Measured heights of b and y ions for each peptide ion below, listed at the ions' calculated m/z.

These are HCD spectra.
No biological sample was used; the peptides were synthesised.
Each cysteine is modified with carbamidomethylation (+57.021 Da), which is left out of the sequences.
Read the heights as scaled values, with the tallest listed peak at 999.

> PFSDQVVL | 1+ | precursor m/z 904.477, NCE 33
'575.246','999' <b5>
'447.187','849' <b4>
'674.314','589' <b6>
'245.128','539' <b2>
'332.160','400' <b3>
'773.383','90' <b7>
'231.170','30' <y2>

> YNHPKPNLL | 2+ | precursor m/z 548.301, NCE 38
'456.282','999' <y4>
'415.172','709' <b3>
'681.429','609' <y6>
'584.377','210' <y5>
'851.416','160' <b7>
'245.186','150' <y2>
'409.748','150' <y7²⁺>
'278.114','140' <b2>
'132.102','120' <y1>
'640.320','90' <b5>
'818.488','80' <y7>
'512.225','60' <b4>
'359.229','40' <y3>

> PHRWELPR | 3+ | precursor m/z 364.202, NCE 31
'497.272','999' <y7²⁺>
'428.743','220' <y6²⁺>
'700.378','220' <y5>
'272.172','130' <y2>
'175.119','120' <y1>
'385.256','120' <y3>
'514.298','70' <y4>
'235.119','60' <b2>
'353.675','30' <b5²⁺>
'410.217','20' <b6²⁺>
'706.342','20' <b5>
'819.426','20' <b6>

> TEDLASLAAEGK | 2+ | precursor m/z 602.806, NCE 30
'974.515','999' <y10>
'346.124','849' <b3>
'746.404','809' <y8>
'675.367','669' <y7>
'231.098','559' <b2>
'859.488','310' <y9>
'475.251','260' <y5>
'404.214','200' <y4>
'588.335','200' <y6>
'204.134','180' <y2>
'333.177','140' <y3>
'147.113','80' <y1>
'459.209','50' <b4>
'1103.558','40' <y11>
'530.246','30' <b5>

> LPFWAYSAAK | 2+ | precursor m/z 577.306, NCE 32
'796.399','999' <y7>
'520.764','619' <y9²⁺>
'943.467','599' <y8>
'610.320','480' <y6>
'211.144','210' <b2>
'539.282','200' <y5>
'1040.520','200' <y9>
'376.219','140' <y4>
'218.150','80' <y2>
'147.113','70' <y1>
'358.213','60' <b3>
'289.187','40' <y3>
'472.237','30' <y8²⁺>